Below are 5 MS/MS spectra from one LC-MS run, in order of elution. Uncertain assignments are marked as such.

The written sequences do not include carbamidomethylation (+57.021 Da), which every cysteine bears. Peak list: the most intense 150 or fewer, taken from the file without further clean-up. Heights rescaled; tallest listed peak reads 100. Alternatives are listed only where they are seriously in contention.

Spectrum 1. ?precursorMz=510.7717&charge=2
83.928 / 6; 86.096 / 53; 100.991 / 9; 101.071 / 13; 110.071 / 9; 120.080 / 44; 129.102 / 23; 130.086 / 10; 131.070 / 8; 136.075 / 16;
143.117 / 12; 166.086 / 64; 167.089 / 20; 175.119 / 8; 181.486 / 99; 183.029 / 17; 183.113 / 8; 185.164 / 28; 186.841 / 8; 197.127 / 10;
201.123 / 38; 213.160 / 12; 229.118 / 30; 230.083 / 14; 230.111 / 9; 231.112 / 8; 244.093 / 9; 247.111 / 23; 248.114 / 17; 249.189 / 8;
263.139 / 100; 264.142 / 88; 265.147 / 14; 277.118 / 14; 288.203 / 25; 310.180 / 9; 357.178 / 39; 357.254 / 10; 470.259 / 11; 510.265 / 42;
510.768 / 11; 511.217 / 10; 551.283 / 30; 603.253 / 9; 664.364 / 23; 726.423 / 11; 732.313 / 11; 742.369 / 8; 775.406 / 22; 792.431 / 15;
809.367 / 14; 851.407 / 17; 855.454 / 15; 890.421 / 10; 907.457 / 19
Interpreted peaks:
166.086	y1
551.283	y4
664.364	y5
792.431	y6
907.457	y7
229.118	b2
357.178	b3
470.259	b4
726.423	b6
855.454	b7
277.118	y2-H2O
775.406	y6-NH3
890.421	y7-NH3
201.123	a2
510.768	parent²⁺
244.093	DQ internal
86.096	imm(L/I)
101.071	imm(Q)
120.080	imm(F)
167.089	y1+i
Proposed peptide: LDQLKQEF (confidence 0.99)
Modifications: none
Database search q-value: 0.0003
Taxon: Homo sapiens
Specificity: one end was not made by the enzyme
Residues the ladder does not order: K5-Q6

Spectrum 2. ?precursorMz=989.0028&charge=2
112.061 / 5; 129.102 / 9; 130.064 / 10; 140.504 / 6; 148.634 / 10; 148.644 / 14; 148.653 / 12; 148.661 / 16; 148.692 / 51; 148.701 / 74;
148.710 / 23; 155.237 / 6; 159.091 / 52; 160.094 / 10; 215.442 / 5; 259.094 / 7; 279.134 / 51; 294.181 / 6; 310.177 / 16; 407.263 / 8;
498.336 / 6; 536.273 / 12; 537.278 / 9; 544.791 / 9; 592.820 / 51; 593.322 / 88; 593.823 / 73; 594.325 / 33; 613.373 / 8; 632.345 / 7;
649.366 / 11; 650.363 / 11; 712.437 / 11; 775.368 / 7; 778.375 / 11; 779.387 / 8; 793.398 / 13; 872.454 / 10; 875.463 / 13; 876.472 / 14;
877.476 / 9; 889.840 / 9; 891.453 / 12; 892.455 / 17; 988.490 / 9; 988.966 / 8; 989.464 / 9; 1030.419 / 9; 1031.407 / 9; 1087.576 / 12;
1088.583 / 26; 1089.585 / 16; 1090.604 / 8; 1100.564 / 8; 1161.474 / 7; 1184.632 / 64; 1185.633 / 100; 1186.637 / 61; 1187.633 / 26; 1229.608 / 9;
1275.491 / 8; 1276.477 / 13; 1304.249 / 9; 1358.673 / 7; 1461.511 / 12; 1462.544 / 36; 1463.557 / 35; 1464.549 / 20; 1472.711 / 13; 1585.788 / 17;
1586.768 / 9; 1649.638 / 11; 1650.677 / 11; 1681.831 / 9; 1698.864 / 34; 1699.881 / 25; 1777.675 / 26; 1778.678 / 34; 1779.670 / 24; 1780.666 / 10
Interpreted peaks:
279.134	y2
613.373	b6
712.437	b7
872.454	b8
1100.564	b10
1229.608	b11
1358.673	b12
1472.711	b13
1585.788	b14
793.398	b14²⁺
1698.864	b15
1681.831	b15-NH3
1699.881	b15+i
Proposed peptide: KGQVLSVCVEEENIIPY (confidence 0.99)
Modifications: only the fixed ones
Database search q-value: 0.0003
Taxon: Homo sapiens
Specificity: one end was not made by the enzyme
Residues the ladder does not order: K1-S6, V9-E10, P16-Y17

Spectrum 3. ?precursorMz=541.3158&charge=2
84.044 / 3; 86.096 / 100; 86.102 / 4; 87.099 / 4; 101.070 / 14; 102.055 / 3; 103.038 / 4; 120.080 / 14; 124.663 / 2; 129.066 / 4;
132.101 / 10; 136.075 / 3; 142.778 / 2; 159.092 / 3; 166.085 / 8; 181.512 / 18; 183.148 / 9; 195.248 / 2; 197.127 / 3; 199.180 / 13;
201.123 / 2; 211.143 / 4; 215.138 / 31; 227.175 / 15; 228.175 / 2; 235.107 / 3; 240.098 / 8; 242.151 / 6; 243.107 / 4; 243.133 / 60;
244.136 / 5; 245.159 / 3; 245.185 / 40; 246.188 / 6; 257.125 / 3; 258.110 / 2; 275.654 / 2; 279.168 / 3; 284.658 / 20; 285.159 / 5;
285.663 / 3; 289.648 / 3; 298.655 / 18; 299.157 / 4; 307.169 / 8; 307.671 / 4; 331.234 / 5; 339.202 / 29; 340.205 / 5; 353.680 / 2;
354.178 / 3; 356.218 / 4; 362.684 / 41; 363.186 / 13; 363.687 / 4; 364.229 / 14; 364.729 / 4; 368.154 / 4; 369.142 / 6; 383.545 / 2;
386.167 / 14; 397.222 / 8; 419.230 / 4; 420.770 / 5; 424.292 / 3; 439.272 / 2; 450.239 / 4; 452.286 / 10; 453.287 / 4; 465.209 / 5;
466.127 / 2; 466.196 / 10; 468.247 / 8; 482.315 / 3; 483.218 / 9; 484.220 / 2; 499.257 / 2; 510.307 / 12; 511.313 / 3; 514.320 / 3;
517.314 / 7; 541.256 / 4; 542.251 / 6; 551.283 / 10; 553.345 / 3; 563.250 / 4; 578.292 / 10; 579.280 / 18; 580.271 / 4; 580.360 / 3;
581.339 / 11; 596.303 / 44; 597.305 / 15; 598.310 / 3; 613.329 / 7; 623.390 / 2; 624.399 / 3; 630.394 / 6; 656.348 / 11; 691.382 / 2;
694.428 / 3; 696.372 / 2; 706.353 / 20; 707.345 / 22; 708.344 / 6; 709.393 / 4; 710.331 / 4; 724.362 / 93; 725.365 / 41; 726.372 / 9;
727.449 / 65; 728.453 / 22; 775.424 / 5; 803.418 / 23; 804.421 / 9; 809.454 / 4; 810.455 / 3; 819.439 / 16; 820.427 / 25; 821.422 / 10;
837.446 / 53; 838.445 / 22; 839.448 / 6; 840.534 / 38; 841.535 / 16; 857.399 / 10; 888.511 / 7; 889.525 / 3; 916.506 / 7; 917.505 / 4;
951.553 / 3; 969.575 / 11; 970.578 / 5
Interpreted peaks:
132.101	y1
245.185	y2
257.125	b2
386.167	b3
483.218	b4
596.303	b5
724.362	b6
837.446	b7
227.175	y2-H2O
240.098	b2-NH3
368.154	b3-H2O
369.142	b3-NH3
465.209	b4-H2O
466.196	b4-NH3
578.292	b5-H2O
579.280	b5-NH3
706.353	b6-H2O
819.439	b7-H2O
820.427	b7-NH3
101.070	a1
809.454	a7
183.148	PI-CO internal
211.143	PI internal
242.151	IQ internal
258.110	QE internal
339.202	PIQ internal
452.286	PIQI internal
468.247	QEPI internal
84.044	imm(E-H2O)
86.096	imm(L/I)
102.055	imm(E)
87.099	imm(L/I)+i
228.175	y2-H2O+i
246.188	y2+i
340.205	PIQ internal+i
453.287	PIQI internal+i
484.220	b4+i
597.305	b5+i
598.310	b5+2i
725.365	b6+i
726.372	b6+2i
810.455	a7+i
838.445	b7+i
839.448	b7+2i
Proposed peptide: QQEPIQILL (confidence 0.99)
Modifications: none
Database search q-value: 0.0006
Taxon: Homo sapiens
Specificity: one end was not made by the enzyme
Residues the ladder does not order: none

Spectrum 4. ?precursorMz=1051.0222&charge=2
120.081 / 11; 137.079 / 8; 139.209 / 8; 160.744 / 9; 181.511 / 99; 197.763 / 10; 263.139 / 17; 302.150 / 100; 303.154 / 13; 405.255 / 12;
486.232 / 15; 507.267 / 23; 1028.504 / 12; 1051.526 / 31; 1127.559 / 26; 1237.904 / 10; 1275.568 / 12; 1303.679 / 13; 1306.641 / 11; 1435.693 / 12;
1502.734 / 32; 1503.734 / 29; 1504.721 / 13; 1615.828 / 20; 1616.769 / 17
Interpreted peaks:
302.150	y2
486.232	y4
1028.504	b11
1127.559	b12
1502.734	b15
1615.828	b16
120.081	imm(F)
303.154	y2+i
1503.734	b15+i
Proposed peptide: SGFGVSHVADAVFLDIPSPW (confidence 0.60)

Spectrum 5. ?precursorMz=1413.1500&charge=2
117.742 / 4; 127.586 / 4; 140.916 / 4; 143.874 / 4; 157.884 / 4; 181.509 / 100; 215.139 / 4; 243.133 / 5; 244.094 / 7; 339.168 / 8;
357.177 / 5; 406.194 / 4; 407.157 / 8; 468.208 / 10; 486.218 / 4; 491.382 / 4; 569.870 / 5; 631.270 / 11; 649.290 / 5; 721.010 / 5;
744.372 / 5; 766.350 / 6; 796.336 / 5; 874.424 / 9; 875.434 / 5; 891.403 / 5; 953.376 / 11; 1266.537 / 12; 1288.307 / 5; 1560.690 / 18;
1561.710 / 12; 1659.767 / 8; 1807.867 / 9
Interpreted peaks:
874.424	y7
1560.690	y13
1659.767	y14
243.133	b2
357.177	b3
486.218	b4
649.290	b5
891.403	b7
406.194	y3-H2O
339.168	b3-H2O
468.208	b4-H2O
631.270	b5-H2O
215.139	a2
407.157	NEY internal
875.434	y7+i
Proposed peptide: ELNEYLEQFVGDQEAWHELAELY (confidence 0.90)
Modifications: none
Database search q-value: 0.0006
Taxon: Homo sapiens
Specificity: one end was not made by the enzyme
Residues the ladder does not order: E1-L2, L6-E7, Q8-F9, G11-W16, H17-Y23

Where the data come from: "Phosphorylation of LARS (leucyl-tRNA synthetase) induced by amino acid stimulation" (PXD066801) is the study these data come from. The sample analysed here came from Homo sapiens. The study asks which post-translational modifications leucyl-tRNA synthetase (LARS) acquires when cells are stimulated with amino acids, linked to its lysosomal, mTORC1-activating role. FLAG-tagged LARS expressed in HEK293T cells was affinity-purified after 24 h amino acid starvation or after 1 h amino acid restimulation, and the LARS gel band was analysed for phosphorylation. The sample: strain: HEK293T; material: cells; genotype: overexpression of FLAG-tagged LARS; extract: anti-FLAG affinity purification, in-gel digest of LARS band. Protease: trypsin. The peptides were measured on Orbitrap Eclipse.